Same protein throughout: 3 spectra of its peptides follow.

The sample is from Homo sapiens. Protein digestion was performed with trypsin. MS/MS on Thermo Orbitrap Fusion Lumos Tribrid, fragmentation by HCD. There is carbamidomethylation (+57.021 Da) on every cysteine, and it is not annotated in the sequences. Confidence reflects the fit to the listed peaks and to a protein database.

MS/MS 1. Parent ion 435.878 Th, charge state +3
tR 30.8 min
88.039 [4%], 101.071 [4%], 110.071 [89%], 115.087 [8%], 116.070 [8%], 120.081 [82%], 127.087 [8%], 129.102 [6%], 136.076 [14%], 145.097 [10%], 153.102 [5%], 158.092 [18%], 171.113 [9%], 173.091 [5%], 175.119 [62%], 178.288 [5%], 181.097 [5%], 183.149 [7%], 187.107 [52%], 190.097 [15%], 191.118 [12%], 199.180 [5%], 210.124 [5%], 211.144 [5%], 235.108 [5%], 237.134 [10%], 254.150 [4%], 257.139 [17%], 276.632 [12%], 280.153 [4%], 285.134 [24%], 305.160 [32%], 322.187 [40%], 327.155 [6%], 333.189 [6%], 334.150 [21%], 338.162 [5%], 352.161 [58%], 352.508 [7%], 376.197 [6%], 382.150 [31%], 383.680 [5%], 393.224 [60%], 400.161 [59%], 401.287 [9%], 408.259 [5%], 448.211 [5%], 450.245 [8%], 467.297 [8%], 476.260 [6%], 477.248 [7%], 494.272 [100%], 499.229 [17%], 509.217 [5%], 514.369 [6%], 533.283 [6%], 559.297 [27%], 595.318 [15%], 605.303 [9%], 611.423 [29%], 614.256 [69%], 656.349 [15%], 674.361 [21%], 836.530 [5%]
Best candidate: DVHFDPTTAFR - 0.99
Peak annotations: 88.039 [a1], 110.071 [immonium H], 120.081 [immonium F], 145.097 [internal-TA-CO], 158.092 [y1-NH3], 173.091 [internal-TA], 175.119 [y1], 187.107 [a2], 237.134 [internal-VH], 257.139 [internal-HF-CO], 285.134 [internal-HF], 305.160 [y2-NH3], 322.187 [y2], 334.150 [b3-H2O], 352.161 [b3], 376.197 [y3-NH3], 393.224 [y3], 400.161 [internal-HFD], 476.260 [y4-H2O], 477.248 [y4-NH3], 494.272 [y4], 499.229 [b4], 595.318 [y5], 614.256 [b5], 674.361 [y6-H2O]

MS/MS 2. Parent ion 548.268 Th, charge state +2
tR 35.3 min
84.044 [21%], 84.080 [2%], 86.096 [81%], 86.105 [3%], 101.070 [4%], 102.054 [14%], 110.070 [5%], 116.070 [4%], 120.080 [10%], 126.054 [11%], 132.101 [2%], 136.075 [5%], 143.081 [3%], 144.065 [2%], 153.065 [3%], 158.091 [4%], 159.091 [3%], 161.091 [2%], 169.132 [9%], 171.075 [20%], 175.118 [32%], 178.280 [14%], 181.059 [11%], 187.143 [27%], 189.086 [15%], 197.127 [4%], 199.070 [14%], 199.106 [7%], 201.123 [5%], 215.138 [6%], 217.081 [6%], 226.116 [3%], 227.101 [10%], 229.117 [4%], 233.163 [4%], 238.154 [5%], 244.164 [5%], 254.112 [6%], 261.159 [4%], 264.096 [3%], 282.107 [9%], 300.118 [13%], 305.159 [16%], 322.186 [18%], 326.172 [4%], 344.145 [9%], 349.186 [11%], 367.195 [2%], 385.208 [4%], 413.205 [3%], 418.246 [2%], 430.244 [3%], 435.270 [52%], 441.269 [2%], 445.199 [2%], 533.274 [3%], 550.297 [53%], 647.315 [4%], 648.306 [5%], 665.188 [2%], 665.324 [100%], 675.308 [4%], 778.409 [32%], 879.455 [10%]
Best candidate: ESTLDDLFR - 0.99
Peak annotations: 84.044 [immonium E-H2O], 86.096 [immonium L/I], 102.054 [a1], 120.080 [immonium F], 158.091 [y1-NH3], 175.118 [y1], 187.143 [internal-TL-CO], 189.086 [a2], 197.127 [internal-TL-H2O], 199.070 [b2-H2O], 201.123 [internal-LD-CO], 215.138 [internal-TL], 217.081 [b2], 229.117 [internal-LD], 233.163 [internal-LF-CO], 261.159 [internal-LF], 300.118 [b3-H2O], 305.159 [y2-NH3], 322.186 [y2], 344.145 [internal-LDD], 413.205 [b4-H2O], 418.246 [y3-NH3], 435.270 [y3], 533.274 [y4-NH3], 550.297 [y4], 647.315 [y5-H2O], 665.324 [y5], 778.409 [y6], 879.455 [y7]

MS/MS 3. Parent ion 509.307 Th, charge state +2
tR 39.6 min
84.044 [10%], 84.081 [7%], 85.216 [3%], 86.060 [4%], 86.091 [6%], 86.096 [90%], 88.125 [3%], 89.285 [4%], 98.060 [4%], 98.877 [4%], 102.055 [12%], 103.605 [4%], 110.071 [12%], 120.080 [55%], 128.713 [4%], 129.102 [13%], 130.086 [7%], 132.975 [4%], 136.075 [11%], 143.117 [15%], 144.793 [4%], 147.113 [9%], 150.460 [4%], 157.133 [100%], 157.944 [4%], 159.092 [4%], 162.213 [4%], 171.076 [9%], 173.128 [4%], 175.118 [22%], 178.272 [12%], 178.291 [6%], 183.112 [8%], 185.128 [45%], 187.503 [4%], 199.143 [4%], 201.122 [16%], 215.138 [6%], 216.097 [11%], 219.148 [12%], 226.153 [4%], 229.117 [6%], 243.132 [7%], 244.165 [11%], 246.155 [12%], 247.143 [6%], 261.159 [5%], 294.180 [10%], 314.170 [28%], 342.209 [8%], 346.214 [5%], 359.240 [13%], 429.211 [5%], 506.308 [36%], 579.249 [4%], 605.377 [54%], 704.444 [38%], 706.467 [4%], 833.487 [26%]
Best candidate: ALEVVFLAR - 0.99
Peak annotations: 84.044 [immonium E-H2O], 86.096 [immonium L/I], 102.055 [immonium E], 120.080 [immonium F], 157.133 [a2], 175.118 [y1], 185.128 [b2], 199.143 [internal-VV], 201.122 [internal-EV-CO], 215.138 [internal-LE-CO], 219.148 [internal-VF-CO], 229.117 [internal-EV], 243.132 [internal-LE], 246.155 [y2], 247.143 [internal-VF], 261.159 [internal-FL], 314.170 [b3], 342.209 [y3-NH3], 346.214 [internal-VVF], 359.240 [y3], 506.308 [y4], 605.377 [y5], 704.444 [y6], 833.487 [y7]

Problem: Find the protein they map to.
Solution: Agrin (AGRN, O00468).